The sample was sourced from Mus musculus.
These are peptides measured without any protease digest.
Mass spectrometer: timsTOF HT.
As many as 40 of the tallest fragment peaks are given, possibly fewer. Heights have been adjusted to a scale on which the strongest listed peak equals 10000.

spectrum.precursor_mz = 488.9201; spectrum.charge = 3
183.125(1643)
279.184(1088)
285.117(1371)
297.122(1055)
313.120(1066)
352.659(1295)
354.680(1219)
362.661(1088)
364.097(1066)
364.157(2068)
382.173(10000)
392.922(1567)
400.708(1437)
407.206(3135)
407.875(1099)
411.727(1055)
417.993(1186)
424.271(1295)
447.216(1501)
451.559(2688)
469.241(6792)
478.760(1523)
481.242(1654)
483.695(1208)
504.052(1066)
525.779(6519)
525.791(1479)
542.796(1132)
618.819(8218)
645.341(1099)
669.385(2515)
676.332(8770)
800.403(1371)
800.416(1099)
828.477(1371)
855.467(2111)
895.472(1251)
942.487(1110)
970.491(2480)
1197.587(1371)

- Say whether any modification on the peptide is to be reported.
  No, there is none to report.

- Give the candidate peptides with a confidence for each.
  LDWIHRYVPEH 99%

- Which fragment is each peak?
  285.117 y2, 382.173 y3, 400.708 y6 2+, 469.241 y7 2+, 481.242 y4, 525.779 y8 2+, 618.819 y9 2+, 676.332 y10 2+, 800.403 y6

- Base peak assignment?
  Peak at m/z 382.173, assigned y3: the last 3 residues (PEH), charge 1+.

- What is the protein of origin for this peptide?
  Tryptase beta-2 (Tpsb2, P21845), residues 265 to 275.